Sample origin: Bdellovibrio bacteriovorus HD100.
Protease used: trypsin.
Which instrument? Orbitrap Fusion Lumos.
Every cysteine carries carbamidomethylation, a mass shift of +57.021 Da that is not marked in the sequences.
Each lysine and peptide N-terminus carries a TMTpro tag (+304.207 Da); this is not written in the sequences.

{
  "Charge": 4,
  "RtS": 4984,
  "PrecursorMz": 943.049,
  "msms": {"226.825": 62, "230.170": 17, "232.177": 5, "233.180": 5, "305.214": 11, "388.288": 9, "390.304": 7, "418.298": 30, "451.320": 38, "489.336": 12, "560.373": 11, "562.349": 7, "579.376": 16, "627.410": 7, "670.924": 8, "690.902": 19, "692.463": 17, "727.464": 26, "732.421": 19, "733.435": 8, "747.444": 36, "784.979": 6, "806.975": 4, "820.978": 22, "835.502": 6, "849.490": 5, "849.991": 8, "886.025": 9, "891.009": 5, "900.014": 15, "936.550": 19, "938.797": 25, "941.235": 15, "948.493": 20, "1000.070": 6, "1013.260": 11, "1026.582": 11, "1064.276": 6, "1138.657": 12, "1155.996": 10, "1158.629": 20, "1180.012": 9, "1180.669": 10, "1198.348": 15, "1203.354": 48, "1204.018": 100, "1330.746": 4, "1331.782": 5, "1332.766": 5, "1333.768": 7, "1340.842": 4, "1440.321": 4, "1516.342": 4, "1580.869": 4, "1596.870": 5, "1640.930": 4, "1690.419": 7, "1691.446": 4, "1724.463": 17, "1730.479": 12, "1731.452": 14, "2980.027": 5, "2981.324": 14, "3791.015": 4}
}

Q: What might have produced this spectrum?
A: LAAGDTDKLFGTVTTTDISKELQK [almost certain]

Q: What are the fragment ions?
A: 305.214 [cleaved tag], 390.304 [a1], 418.298 [b1], 451.320 [y1], 489.336 [b2], 560.373 [b3], 562.349 [y2-NH3], 579.376 [y2], 627.410 [y5++], 670.924 [y6++], 690.902 [b8++], 692.463 [y3], 727.464 [y7++], 732.421 [b5], 747.444 [b9++], 784.979 [y8++], 820.978 [b10++], 835.502 [y9++], 849.490 [b11++], 849.991 [b11++ isotope], 886.025 [y10++], 891.009 [b12-H2O++], 900.014 [b12++], 936.550 [y11++], 938.797 [precursor-NH3++++], 941.235 [y17+++], 948.493 [b7], 1000.070 [b14++], 1013.260 [y19+++], 1026.582 [b21+++], 1064.276 [b22+++], 1138.657 [y15++], 1158.629 [b17++], 1340.842 [y6]

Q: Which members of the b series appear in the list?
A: b1, b2, b3, b5, b7, b8, b9, b10, b11, b12, b14, b17, b21 and b22.

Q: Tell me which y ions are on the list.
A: y1, y2, y3, y5, y6, y7, y8, y9, y10, y11, y15, y17 and y19.

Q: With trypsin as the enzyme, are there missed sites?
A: No cut occurred after K8 and K20, so the count is 2.

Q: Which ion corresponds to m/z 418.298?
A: The peak at m/z 418.298 is b1: the first residue (L), charge 1+.